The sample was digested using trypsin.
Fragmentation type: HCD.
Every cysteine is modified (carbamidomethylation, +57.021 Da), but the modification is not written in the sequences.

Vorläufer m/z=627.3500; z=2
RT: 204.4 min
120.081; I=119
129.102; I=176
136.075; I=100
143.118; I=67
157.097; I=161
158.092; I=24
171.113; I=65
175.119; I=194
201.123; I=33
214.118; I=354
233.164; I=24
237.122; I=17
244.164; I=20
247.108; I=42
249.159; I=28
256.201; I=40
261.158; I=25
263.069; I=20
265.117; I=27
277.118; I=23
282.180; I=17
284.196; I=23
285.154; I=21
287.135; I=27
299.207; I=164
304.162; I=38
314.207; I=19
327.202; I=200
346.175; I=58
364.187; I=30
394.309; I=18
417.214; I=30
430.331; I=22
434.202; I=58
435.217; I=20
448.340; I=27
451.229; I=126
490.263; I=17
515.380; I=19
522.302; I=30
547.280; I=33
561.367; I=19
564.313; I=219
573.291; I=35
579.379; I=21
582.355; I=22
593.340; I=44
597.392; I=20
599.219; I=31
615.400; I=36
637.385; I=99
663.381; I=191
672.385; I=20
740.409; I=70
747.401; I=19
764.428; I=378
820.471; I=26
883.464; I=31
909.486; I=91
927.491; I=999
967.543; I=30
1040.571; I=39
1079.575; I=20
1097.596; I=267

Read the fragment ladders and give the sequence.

Precursor at m/z 627.3500 and 2+, hence neutral mass 1252.685 Da.

y-ion series, C-terminus onward, starting at 19.018 (water plus a proton):
y1 175.119: +156.101 = R
y2 304.162: +129.043 = E
y3 451.229: +147.067 = F
y4 564.313: +113.084 = L/I
y5 663.381: +99.068 = V
y6 764.428: +101.047 = T
y7 927.491: +163.063 = Y
y8 1040.571: +113.080 = L/I
y9 1097.596: +57.025 = G
Spacing between the final y ion and MH+: 156.10 = maybe R, or G + V; order not shown

We read the b series from the N-terminus, starting from a proton (1.007):
b 157.097: +156.090 = maybe R, or G + V; order not shown
b 214.118: +57.021 = G
b 327.202: +113.084 = L/I
b 490.263: +163.061 = Y
b 1079.575: +589.312 = a stretch of undetermined residues
Difference between MH+ less water and the last b ion: 156.11 = R

Putting the steps together: <156.090>GLYTVLFER. This is not a full sequence. L = Leu or Ile.

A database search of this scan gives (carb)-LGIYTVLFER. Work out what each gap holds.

(carb)-L weighs 156.090, for the gap of 156.090.
Calculated mass 1252.682 Da; observed 1252.685 Da.

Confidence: 90%
Fragment assignments:
| m/z | ion |
|---|---|
| 175.119 | y1+ |
| 304.162 | y2+ |
| 451.229 | y3+ |
| 564.313 | y4+ |
| 663.381 | y5+ |
| 764.428 | y6+ |
| 927.491 | y7+ |
| 1040.571 | y8+ |
| 1097.596 | y9+ |
| 157.097 | b1+ |
| 214.118 | b2+ |
| 327.202 | b3+ |
| 490.263 | b4+ |
| 1079.575 | b9+ |
| 158.092 | y1-NH3+ |
| 287.135 | y2-NH3+ |
| 434.202 | y3-NH3+ |
| 547.280 | y4-NH3+ |
| 747.401 | y6-NH3+ |
| 909.486 | y7-H2O+ |
| 129.102 | a1+ |
| 299.207 | a3+ |
| 143.118 | GI-CO internal |
| 171.113 | GI internal |
| 201.123 | TV internal |
| 233.164 | LF-CO internal |
| 237.122 | YT-CO internal |
| 247.108 | YT-H2O internal |
| 261.158 | LF internal |
| 265.117 | YT internal |
| 277.118 | FE internal |
| 314.207 | TVL internal |
| 346.175 | YTV-H2O internal |
| 364.187 | YTV internal |
| 120.081 | immonium F |
| 136.075 | immonium Y |